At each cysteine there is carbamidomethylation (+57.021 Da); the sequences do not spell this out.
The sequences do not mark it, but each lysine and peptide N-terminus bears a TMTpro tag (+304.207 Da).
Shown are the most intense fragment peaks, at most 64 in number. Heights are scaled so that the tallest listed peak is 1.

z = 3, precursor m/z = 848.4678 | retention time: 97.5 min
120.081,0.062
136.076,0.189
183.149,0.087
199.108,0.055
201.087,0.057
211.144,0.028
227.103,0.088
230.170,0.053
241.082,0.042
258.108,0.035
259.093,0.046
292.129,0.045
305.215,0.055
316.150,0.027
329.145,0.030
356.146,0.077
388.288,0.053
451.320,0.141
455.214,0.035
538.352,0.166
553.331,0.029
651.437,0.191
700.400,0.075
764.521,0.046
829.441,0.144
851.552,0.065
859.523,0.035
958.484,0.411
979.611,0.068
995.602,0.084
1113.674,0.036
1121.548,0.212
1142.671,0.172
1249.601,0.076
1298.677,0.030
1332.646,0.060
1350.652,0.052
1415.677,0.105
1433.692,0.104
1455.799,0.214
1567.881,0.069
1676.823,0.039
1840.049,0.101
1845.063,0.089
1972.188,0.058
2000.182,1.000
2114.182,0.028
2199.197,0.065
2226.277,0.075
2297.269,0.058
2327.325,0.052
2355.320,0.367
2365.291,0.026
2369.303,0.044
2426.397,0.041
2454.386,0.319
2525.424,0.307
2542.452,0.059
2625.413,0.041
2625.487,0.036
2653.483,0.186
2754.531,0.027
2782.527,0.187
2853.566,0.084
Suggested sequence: TFFEEYQTTLGASILSK (prob. 99%)
Molecular formula: C105[13C]14H185N21[15N]4O35 | Precursor mass error: -0.0 ppm | Share of listed intensity explained: 31% | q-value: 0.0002 | From protein: Rab7b, member RAS oncogene family (Rab7b, A0A8I5ZVT9) | Location: 32-48 | Neutral mass: 2542.382 Da
Marked peaks:
- y1 +K, 451.320
- y2 +S, 538.352
- y3 +L, 651.437
- y4 +I, 764.521
- y5 +S, 851.552
- y7 +GA, 979.611
- b2 +TF, 553.331
- b3 +F, 700.400
- b4 +E, 829.441
- b5 +E, 958.484
- b6 +Y, 1121.548
- b7 +Q, 1249.601
- b8 +T, 1350.652
- b8-H2O, 1332.646
- b9-H2O, 1433.692
- F immonium, 120.081
- Y immonium, 136.076
- cleaved tag, 305.215

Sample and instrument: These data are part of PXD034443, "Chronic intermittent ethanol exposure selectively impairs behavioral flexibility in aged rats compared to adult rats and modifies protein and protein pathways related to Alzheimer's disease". Sample source (organism): Rattus norvegicus. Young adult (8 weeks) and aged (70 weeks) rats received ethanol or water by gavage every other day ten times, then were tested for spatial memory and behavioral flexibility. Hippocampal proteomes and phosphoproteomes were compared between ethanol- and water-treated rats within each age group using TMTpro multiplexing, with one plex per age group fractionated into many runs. Conditions of this sample: material: hippocampus; time: young adult (8 weeks old at start); tmt mix: ethanol gavage and water gavage rats; fraction: 12. Enzymatic digestion was performed using trypsin. Measured on Q Exactive HF.